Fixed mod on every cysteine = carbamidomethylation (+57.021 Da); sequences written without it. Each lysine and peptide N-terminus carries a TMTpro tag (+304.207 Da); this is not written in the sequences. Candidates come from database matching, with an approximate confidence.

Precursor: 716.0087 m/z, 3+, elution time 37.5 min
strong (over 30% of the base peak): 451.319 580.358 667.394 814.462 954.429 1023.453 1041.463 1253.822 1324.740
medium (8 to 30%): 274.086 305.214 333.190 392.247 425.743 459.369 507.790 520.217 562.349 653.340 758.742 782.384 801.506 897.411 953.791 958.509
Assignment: SSSSEDGSM(ox)GSFSEK
Chance of being right: 99%
Next best: none in contention
Chemical formula: C75[13C]14H142N18[15N]4O36S | Error: +0.6 ppm | Matched intensity: 75% | Bond coverage: 11 of 14 | Species: Homo sapiens | Observed mass: 2145.004 Da
Peak annotations:
305.214,cleaved tag
392.247,b(1)
451.319,y(1)
562.349,y(2)-H2O
580.358,y(2)
653.340,b(4)
667.394,y(3)
782.384,b(5)
814.462,y(4)
897.411,b(6)
954.429,b(7)
958.509,y(6)
1023.453,b(8)-H2O
1041.463,b(8)

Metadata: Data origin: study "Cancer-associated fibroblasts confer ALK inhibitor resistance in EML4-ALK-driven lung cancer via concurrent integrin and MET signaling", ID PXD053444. Material from Homo sapiens was analysed. Digestion: trypsin. The data come from Q Exactive.